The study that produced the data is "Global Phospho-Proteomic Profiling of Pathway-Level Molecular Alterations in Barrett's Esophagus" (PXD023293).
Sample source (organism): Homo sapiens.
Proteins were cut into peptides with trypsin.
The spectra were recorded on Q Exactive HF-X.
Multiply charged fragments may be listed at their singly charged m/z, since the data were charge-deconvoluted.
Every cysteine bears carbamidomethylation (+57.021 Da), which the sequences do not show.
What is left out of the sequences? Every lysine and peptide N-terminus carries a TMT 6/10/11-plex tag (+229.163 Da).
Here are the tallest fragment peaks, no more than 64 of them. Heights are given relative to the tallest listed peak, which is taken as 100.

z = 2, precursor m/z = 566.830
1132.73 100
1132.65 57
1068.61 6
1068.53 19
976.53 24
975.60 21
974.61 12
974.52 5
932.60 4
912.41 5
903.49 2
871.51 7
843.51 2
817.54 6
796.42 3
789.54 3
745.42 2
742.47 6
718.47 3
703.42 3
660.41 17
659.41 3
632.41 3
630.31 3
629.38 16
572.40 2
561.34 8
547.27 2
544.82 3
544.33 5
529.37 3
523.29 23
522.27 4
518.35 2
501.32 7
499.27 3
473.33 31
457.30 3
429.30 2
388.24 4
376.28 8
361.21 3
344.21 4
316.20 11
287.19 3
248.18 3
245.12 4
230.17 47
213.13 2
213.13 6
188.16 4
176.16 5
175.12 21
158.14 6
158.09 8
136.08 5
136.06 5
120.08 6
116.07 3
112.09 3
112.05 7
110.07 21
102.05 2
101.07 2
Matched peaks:
- y1 +R, 175.12
- y6, 745.42
- b1 +G, 287.19
- b2 +T, 388.24
- b3 +L, 501.32
- b4 +Q, 629.38
- b5 +L, 742.47
- b6 +E, 871.51
- y1-NH3, 158.09
- y2-NH3, 245.12
- a3, 473.33
- a6, 843.51
- prec, 1132.65
- Imm-Q, 101.07
- Imm-E, 102.05
- Imm-R-NH3, 112.09
- tag ion, 230.17
Interpretation: GTLQLESR, confident
Modifications: only the fixed ones
Chemical formula: C45[13C]4H86N13[15N]O16
Matched intensity: 36%
Bond coverage: 7 of 7
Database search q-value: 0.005
Protein: Arf-GAP with SH3 domain, ANK repeat and PH domain-containing protein 3 (ASAP3, Q8TDY4)
Protein positions: 270-277
Species: Homo sapiens